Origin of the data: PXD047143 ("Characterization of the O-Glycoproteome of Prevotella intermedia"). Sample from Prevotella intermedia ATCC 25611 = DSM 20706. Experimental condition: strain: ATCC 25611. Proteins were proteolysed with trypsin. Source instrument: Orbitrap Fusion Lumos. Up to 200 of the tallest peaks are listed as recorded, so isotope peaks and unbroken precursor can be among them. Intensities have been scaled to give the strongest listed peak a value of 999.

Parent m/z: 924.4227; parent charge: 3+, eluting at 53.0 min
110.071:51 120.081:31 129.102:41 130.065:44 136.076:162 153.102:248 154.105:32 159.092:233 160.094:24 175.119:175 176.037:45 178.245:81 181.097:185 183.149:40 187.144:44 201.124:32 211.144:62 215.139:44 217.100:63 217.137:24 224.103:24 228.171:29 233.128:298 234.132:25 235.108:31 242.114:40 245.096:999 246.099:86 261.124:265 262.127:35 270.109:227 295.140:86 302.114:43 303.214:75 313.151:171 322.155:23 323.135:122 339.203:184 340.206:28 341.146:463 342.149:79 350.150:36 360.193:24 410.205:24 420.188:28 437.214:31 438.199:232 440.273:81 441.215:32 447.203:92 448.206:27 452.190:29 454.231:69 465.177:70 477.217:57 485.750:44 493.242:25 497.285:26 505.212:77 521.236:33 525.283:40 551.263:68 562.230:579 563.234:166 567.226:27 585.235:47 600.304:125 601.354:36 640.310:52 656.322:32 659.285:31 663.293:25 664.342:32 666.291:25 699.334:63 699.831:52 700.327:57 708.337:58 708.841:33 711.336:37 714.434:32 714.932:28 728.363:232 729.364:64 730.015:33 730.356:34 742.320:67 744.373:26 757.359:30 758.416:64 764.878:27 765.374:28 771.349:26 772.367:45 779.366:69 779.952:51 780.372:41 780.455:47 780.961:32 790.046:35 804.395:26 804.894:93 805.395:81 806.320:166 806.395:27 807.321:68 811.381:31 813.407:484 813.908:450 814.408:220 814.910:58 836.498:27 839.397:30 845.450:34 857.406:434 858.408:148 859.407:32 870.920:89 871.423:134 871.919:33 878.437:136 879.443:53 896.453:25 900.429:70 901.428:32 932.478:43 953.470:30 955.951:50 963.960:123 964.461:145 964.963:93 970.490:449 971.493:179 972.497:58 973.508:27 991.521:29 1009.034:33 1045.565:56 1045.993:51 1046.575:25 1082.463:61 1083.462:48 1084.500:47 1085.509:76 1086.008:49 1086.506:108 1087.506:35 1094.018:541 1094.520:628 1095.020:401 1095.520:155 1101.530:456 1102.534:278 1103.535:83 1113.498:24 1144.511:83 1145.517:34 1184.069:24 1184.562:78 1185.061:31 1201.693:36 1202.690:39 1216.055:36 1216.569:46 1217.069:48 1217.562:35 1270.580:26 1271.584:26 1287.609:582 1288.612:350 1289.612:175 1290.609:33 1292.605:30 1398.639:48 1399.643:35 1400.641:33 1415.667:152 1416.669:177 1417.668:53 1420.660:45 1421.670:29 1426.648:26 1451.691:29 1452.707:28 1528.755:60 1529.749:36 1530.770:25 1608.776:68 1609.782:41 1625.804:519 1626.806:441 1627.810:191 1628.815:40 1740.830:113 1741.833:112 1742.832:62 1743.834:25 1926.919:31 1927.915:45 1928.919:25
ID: [Gln->pyro-Glu]-QGTAPM[Oxidation]PYWDPLQWMIEQC[Carbamidomethyl]HKR
How sure: 99%
Other possibilities: nothing close
Chemical formula: C124H179N33O34S3; Mass error: +0.3 ppm; Share of listed intensity explained: 83%; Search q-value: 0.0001
Fragment ions: 245.096 = int(PM[Oxidation]); 1094.520 = y16++ 13C; 1287.609 = y9; 562.230 = int(PYWD); 1094.018 = y16++; 1625.804 = y12; 813.407 = y12++; 341.146 = b4; 1101.530 = y8; 813.908 = y12++ 13C; 970.490 = y7; 1626.806 = y12 13C; 857.406 = y6; 1095.020 = y16++ 13C2; 1288.612 = y9 13C; 233.128 = int(PY-CO); 1102.534 = y8 13C; 261.124 = int(PY); 159.092 = immonium W; 438.199 = b5; 728.363 = y5; 270.109 = b3; 814.408 = y12++ 13C2; 1627.810 = y12 13C2; 339.203 = int(PLQ); 971.493 = y7 13C; 1416.669 = y10 13C; 175.119 = y1; 1289.612 = y9 13C2; 313.151 = a4; 563.234 = int(PYWD) 13C; 806.320 = int(PM[Oxidation]PYWD); 136.076 = immonium Y; 1095.520 = y16++ 13C3; 1415.667 = y10; 858.408 = y6 13C; 964.461 = y14++ 13C; 871.423 = y13++ 13C; 600.304 = y4; 963.960 = y14++; 323.135 = b4-H2O; 1740.830 = y13; 1741.833 = y13 13C; 1086.506 = y16-NH3++ 13C2; 964.963 = y14++ 13C2; 804.894 = y12-NH3++; 447.203 = int(PYW); 870.920 = y13++; 246.099 = int(PM[Oxidation]) 13C; 1103.535 = y8 13C2; 805.395 = y12-NH3++ 13C; 440.273 = y3; 342.149 = int(PM[Oxidation]P); 505.212 = int(PM[Oxidation]PY); 1085.509 = y16-NH3++; 303.214 = y2; 465.177 = int(YWD); 454.231 = int(DPLQ); 551.263 = y8++; 807.321 = int(PM[Oxidation]PYWD) 13C; 1608.776 = y12-NH3; 729.364 = y5 13C; 217.100 = int(PM[Oxidation]-CO); 699.334 = y10-H2O++; 211.144 = int(PL); 1742.832 = y13 13C2; 1082.463 = b10-CH4SO; 1528.755 = y11; 972.497 = y7 13C2; 708.337 = y10++; 814.910 = y12++ 13C3; 700.327 = y10-H2O++ 13C2; 1417.668 = y10 13C2; 699.831 = y10-H2O++ 13C; 110.071 = immonium H; 1086.008 = y16-NH3++ 13C; 1083.462 = b10-CH4SO 13C; 1398.639 = y10-NH3; 585.235 = b6; 1084.500 = y8-NH3; 1420.660 = b13-CH4SO; 1927.915 = y14 13C; 772.367 = int(PYWDPL); 485.750 = y7++; 302.114 = int(WD); 1609.782 = y12-NH3 13C; 1628.815 = y12 13C3; 183.149 = int(PL-CO); 242.114 = a3; 525.283 = int(PLQW); 711.336 = y5-NH3; 350.150 = int(YW); 1529.749 = y11 13C; 1216.055 = y18++; 262.127 = int(PY) 13C; 1399.643 = y10-NH3 13C; 708.841 = y10++ 13C; 1290.609 = y9 13C3; 871.919 = y13++ 13C2; 1400.641 = y10-NH3 13C2; 521.236 = b6-CH4SO; 859.407 = y6 13C2; 656.322 = int(PLQWM); 659.285 = int(PYWDP); 1926.919 = y14; 953.470 = y7-NH3; 839.397 = y6-H2O; 1421.670 = b13-CH4SO 13C; 765.374 = y11++ 13C; 420.188 = b5-H2O; 340.206 = int(PLQ) 13C; 764.878 = y11++; 448.206 = int(PYW) 13C; 973.508 = y7 13C3; 567.226 = b6-H2O; 804.395 = y12-H2O++; 1270.580 = y9-NH3; 1271.584 = y9-NH3 13C; 234.132 = int(PY-CO) 13C; 1928.919 = y14 13C2; 1743.834 = y13 13C3; 1184.069 = y18-CH4SO++; 160.094 = immonium W 13C; 410.205 = a5; 322.155 = int(YW-CO)